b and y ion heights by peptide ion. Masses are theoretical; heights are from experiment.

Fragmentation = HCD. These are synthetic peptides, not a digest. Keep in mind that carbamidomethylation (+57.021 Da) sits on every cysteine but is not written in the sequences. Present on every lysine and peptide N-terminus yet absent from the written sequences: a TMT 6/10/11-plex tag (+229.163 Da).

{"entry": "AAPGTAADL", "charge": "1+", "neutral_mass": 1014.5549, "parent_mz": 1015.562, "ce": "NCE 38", "peaks": [[247.1288, 3, "y2"], [301.2073, 100, "b1"], [318.1660, 1, "y3"], [372.2444, 87, "b2"], [469.2972, 3, "b3"], [526.3187, 10, "b4"], [627.3663, 15, "b5"], [644.3250, 10, "y7"], [698.4034, 8, "b6"], [715.3621, 2, "y8"], [769.4406, 3, "b7"], [884.4675, 7, "b8"]]}

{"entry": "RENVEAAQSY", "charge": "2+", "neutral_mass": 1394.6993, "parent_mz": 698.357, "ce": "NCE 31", "peaks": [[182.0812, 19, "y1"], [269.1132, 21, "y2"], [386.2713, 3, "b1"], [397.1718, 4, "y3"], [429.2375, 27, "b5++"], [464.7561, 25, "b6++"], [468.2089, 1, "y4"], [500.2747, 34, "b7++"], [515.3139, 3, "b2"], [564.3040, 100, "b8++"], [607.8200, 42, "b9++"], [629.3568, 3, "b3"], [728.4252, 4, "b4"], [857.4678, 15, "b5"], [928.5049, 13, "b6"], [999.5421, 27, "b7"], [1127.6007, 15, "b8"], [1214.6327, 2, "b9"]]}

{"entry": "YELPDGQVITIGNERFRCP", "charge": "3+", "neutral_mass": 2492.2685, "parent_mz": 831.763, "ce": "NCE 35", "peaks": [[116.0706, 3, "y1"], [276.1013, 6, "y2"], [368.1896, 18, "y5++"], [393.2336, 15, "b1"], [432.2024, 3, "y3"], [432.7109, 2, "y6++"], [518.2431, 2, "y8++"], [522.2761, 42, "b2"], [574.7851, 3, "y9++"], [579.2708, 8, "y4"], [635.3602, 67, "b3"], [681.8510, 5, "y11++"], [731.3852, 3, "y12++"], [823.9252, 100, "y14++"], [847.4399, 38, "b5"], [881.4387, 8, "y15++"], [904.4614, 12, "b6"], [929.9651, 29, "y16++"], [986.5071, 19, "y17++"], [1031.5439, 5, "b16++"], [1032.5199, 39, "b7"], [1035.4789, 3, "y8"], [1051.0284, 10, "y18++"], [1131.5884, 25, "b8"], [1249.6106, 6, "y10"]]}

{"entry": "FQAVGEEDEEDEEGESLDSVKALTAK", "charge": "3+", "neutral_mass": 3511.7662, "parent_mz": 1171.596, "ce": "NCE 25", "peaks": [[376.2757, 10, "y1"], [377.2386, 3, "b1"], [447.3128, 6, "y2"], [505.2972, 8, "b2"], [548.3605, 10, "y3"], [576.3343, 11, "b3"], [638.4236, 100, "y8++"], [661.4446, 6, "y4"], [675.4027, 23, "b4"], [732.4817, 10, "y5"], [795.9952, 18, "y11++"], [861.4668, 5, "b6"], [889.0272, 17, "y13++"], [953.5485, 8, "y14++"], [990.5094, 6, "b7"], [1018.0698, 50, "y15++"], [1075.5833, 11, "y16++"], [1089.7396, 6, "y6"], [1140.1046, 13, "y17++"], [1204.6259, 35, "y18++"], [1262.1393, 7, "y19++"], [1391.1532, 17, "b21++"], [1419.6926, 19, "y22++"], [1426.6718, 7, "b22++"], [1469.2268, 12, "y23++"], [1483.2137, 10, "b23++"], [1569.2561, 11, "b25++"]]}

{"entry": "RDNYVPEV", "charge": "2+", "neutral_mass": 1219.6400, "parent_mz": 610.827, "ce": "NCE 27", "peaks": [[118.0863, 2, "y1"], [247.1288, 3, "y2"], [344.1816, 100, "y3"], [386.2713, 1, "b1"], [389.7059, 8, "b4++"], [439.2401, 67, "b5++"], [443.2500, 3, "y4"], [487.7665, 18, "b6++"], [501.2982, 9, "b2"], [552.2878, 56, "b7++"], [615.3412, 1, "b3"], [720.3563, 1, "y6"], [778.4045, 6, "b4"], [877.4730, 73, "b5"], [1103.5682, 2, "b7"]]}

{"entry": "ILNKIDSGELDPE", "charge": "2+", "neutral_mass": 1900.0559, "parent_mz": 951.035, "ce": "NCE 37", "peaks": [[148.0604, 2, "y1"], [245.1132, 59, "y2"], [343.2543, 24, "b1"], [360.1401, 7, "y3"], [456.3383, 9, "b2"], [570.3813, 7, "b3"], [578.3787, 67, "b6++"], [621.8947, 5, "b7++"], [650.4055, 8, "b8++"], [714.9268, 42, "b9++"], [771.4688, 12, "b10++"], [828.9822, 100, "b11++"], [927.6392, 5, "b4"], [1040.7233, 2, "b5"], [1155.7501, 4, "b6"], [1428.8462, 3, "b9"], [1656.9573, 1, "b11"]]}

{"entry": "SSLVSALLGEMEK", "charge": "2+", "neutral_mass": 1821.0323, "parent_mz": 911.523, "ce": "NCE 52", "peaks": [[317.2022, 49, "b1"], [376.2757, 14, "y1"], [404.2343, 100, "b2"], [505.3183, 8, "y2"], [517.3184, 62, "b3"], [616.3867, 39, "b4"], [703.4188, 36, "b5"], [774.4559, 13, "b6"], [822.4229, 3, "y5"], [887.5400, 4, "b7"]]}

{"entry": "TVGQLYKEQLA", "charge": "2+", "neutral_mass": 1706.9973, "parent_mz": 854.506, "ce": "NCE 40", "peaks": [[331.2179, 100, "b1"], [430.2863, 37, "b2"], [487.3078, 40, "b3"], [615.3663, 89, "b4"], [624.8895, 19, "b7++"], [689.4108, 23, "b8++"], [728.4504, 48, "b5"], [753.4401, 11, "b9++"], [817.4981, 16, "y5"], [891.5137, 35, "b6"], [980.5614, 14, "y6"], [1093.6455, 14, "y7"], [1221.7041, 10, "y8"], [1278.7255, 11, "y9"]]}

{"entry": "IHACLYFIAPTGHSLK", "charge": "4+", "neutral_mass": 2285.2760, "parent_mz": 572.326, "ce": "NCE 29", "peaks": [[240.6602, 8, "b2++"], [276.1788, 8, "b3++"], [323.5291, 3, "y7+++"], [343.2543, 4, "b1"], [356.1941, 89, "b4++"], [357.2290, 9, "y4++"], [376.2757, 29, "y1"], [385.7397, 7, "y5++"], [412.7361, 92, "b5++"], [436.2636, 2, "y6++"], [480.3132, 7, "b2"], [484.7899, 100, "y7++"], [488.2800, 3, "y11+++"], [489.3598, 15, "y2"], [494.2678, 66, "b6++"], [520.3085, 93, "y8++"], [551.3503, 13, "b3"], [567.8020, 58, "b7++"], [570.9711, 5, "b13+++"], [576.3918, 32, "y3"], [576.8505, 66, "y9++"], [599.9818, 3, "b14+++"], [624.3441, 14, "b8++"], [650.3848, 95, "y10++"], [659.8626, 9, "b9++"], [711.3809, 11, "b4"], [713.4507, 3, "y4"], [731.9164, 68, "y11++"], [770.4722, 3, "y5"], [788.4584, 18, "y12++"], [824.4650, 17, "b5"], [868.4738, 3, "y13++"], [871.5199, 3, "y6"], [968.5726, 15, "y7"], [987.5283, 8, "b6"], [1039.6097, 3, "y8"], [1134.5968, 5, "b7"]]}

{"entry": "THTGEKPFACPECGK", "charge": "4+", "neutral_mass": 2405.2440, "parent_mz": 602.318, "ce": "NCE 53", "peaks": [[217.1522, 4, "y2++"], [234.6420, 26, "b2++"], [285.1659, 20, "b3++"], [313.6766, 26, "b4++"], [331.2179, 60, "b1"], [371.5536, 15, "b6+++"], [376.2757, 35, "y1"], [378.1979, 18, "b5++"], [433.2972, 100, "y2"], [468.2768, 56, "b2"], [556.8268, 32, "b6++"], [569.3245, 12, "b3"], [593.3278, 71, "y3"], [605.3532, 6, "b7++"], [626.3459, 13, "b4"], [678.8875, 6, "b8++"], [722.3704, 21, "y4"], [755.3885, 26, "b5"], [819.4232, 11, "y5"]]}

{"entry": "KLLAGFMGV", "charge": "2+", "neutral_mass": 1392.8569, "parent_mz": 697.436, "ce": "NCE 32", "peaks": [[175.1077, 5, "y2"], [306.1482, 9, "y3"], [442.8203, 20, "b4++"], [453.2166, 1, "y4"], [471.3311, 28, "b5++"], [544.8652, 100, "b6++"], [581.2752, 1, "y6"], [587.4281, 5, "b1"], [610.3855, 82, "b7++"], [638.8962, 48, "b8++"], [700.5121, 4, "b2"], [813.5963, 5, "b3"], [884.6334, 5, "b4"], [941.6548, 6, "b5"], [1088.7233, 7, "b6"], [1219.7637, 1, "b7"]]}

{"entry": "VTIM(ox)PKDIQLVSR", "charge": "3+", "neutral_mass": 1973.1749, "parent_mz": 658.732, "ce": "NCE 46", "peaks": [[175.1190, 67, "y1"], [262.1510, 17, "y2"], [329.2386, 86, "b1"], [361.2194, 12, "y3"], [430.2863, 86, "b2"], [474.3035, 13, "y4"], [543.3704, 50, "b3"], [594.3691, 2, "y8++"], [602.3621, 15, "y5"], [630.3753, 9, "b7++"], [642.8955, 24, "y9++"], [690.4058, 3, "b4"], [715.4461, 100, "y6"], [823.4791, 2, "y12++"], [830.4730, 18, "y7"], [1187.7310, 3, "y8"], [1284.7837, 12, "y9"]]}

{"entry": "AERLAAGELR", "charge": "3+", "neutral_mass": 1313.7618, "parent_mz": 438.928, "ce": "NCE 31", "peaks": [[175.1190, 14, "y1"], [273.1557, 1, "y5++"], [288.2030, 56, "y2"], [293.6791, 16, "b3++"], [301.2073, 2, "b1"], [350.2212, 1, "b4++"], [385.7397, 1, "b5++"], [417.2456, 1, "y3"], [421.2583, 2, "b6++"], [430.2499, 7, "b2"], [443.2669, 8, "y8++"], [449.7690, 12, "b7++"], [474.2671, 12, "y4"], [507.7882, 1, "y9++"], [514.2903, 100, "b8++"], [545.3042, 15, "y5"], [570.8323, 14, "b9++"], [616.3413, 10, "y6"], [729.4254, 6, "y7"], [1027.5734, 1, "b8"]]}